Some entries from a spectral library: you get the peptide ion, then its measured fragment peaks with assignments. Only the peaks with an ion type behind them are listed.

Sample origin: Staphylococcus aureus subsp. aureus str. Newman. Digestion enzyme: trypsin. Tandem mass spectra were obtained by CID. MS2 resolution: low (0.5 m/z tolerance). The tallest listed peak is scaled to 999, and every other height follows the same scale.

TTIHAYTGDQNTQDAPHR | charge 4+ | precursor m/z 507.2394
409.06 227 y(3)
469.84 283 y(8)^2
480.46 355 y(4)
533.98 102 y(9)^2
591.38 116 y(10)^2
595.35 91 y(5)
601.76 76 b(11)^2
608.81 999 y(16)^3
619.91 255 y(11)^2
642.48 161 y(17)^3
670.32 174 y(12)^2
687.28 94 b(6)
Estimated confidence: 0.99